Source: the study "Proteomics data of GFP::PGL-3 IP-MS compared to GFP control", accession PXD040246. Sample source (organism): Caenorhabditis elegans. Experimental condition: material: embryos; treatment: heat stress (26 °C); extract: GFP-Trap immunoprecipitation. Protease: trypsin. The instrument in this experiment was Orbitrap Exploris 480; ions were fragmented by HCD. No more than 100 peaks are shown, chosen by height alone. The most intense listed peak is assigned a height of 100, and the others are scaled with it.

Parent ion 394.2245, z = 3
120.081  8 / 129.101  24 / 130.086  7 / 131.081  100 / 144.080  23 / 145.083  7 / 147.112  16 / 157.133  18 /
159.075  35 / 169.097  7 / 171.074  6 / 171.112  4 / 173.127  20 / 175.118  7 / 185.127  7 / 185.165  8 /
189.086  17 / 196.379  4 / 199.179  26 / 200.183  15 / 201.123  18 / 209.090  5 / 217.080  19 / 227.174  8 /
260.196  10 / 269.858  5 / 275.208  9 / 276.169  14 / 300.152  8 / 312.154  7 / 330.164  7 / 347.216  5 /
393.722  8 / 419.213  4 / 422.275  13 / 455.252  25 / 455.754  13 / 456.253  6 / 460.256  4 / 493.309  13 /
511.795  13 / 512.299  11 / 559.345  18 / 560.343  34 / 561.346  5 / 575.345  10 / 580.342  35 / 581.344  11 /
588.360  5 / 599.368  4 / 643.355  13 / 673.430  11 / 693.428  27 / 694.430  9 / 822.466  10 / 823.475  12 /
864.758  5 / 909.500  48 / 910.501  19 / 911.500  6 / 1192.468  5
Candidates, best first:
- SAISEISAFKK (confidence 99%)
Precursor mass error: +1.5 ppm
Bond coverage: 9 of 10
Protein match: Conserved oligomeric Golgi complex subunit 6 (cogc-6, Q21270)
Position in protein: 477-487
Taxon: Caenorhabditis elegans
Neutral mass: 1179.652 Da
Assigned peaks: 131.081 a2; 909.500 y8; 580.342 y5; 159.075 b2; 693.428 y6; 455.252 y8++; 129.101 y1-H2O; 173.127 internal IS-CO; 217.080 internal SE; 910.501 y8 13C; 201.123 internal IS; 157.133 internal AI-CO; 189.086 internal SE-CO; 147.112 y1; 276.169 internal FK; 493.309 y4; 511.795 y9++; 455.754 y8++ 13C; 422.275 y3; 581.344 y5 13C; 512.299 y9++ 13C; 822.466 y7; 694.430 y6 13C; 275.208 y2; 120.081 imm(F); 130.086 y1-NH3; 185.127 internal AI; 330.164 internal ISE; 312.154 internal ISE-H2O; 911.500 y8 13C2; 456.253 y8++ 13C2; 347.216 y6++